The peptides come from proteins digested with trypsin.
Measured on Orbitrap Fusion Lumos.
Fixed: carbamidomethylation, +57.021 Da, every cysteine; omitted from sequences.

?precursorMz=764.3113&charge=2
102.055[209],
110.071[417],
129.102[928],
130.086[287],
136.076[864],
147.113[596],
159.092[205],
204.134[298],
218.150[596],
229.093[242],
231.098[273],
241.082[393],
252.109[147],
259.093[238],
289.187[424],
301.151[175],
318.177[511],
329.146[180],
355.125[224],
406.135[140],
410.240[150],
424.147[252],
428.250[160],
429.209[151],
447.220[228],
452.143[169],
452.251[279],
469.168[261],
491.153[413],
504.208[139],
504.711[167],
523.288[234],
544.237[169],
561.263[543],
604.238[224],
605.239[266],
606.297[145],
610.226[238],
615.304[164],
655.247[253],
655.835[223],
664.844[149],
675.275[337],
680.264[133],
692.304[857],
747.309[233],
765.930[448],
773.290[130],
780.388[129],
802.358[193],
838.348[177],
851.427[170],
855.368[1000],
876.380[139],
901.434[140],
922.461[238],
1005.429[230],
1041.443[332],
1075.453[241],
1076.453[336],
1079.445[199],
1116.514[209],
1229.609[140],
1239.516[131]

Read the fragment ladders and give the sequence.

A precursor at m/z 764.3113 with charge 2+ means a neutral mass of 1526.608 Da.

y ladder as read from the C-terminus, with water plus a proton (19.018) as the base:
y1 147.113: +128.095 = K
y2 204.134: +57.021 = G
y3 318.177: +114.043 = N
y4 447.220: +129.043 = E
y5 561.263: +114.043 = N
y6 692.304: +131.041 = M
y7 855.368: +163.064 = Y
y8 1041.443: +186.075 = W
Spacing between the final y ion and MH+: 486.17 = an open gap

Partial sequence: <gap 486.17>WYMNENGK.

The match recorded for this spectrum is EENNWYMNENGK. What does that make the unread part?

Gap 486.17 -> EENN (486.171)
Whole peptide: calculated 1526.610 Da, measured 1526.608.

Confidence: 99%
Marked peaks:
- 855.368: y7
- 129.102: y1-H2O
- 136.076: imm Y
- 692.304: y6
- 147.113: y1
- 561.263: y5
- 318.177: y3
- 241.082: b2-H2O
- 675.275: y6-NH3
- 1041.443: y8
- 204.134: y2
- 130.086: y1-NH3
- 231.098: a2
- 469.168: b4-H2O
- 655.247: b5-H2O
- 229.093: internal-NN
- 259.093: b2
- 447.220: y4
- 355.125: b3-H2O
- 102.055: a1
- 159.092: imm W
- 838.348: y7-NH3
- 301.151: y3-NH3
- 544.237: y5-NH3
- 429.209: y4-H2O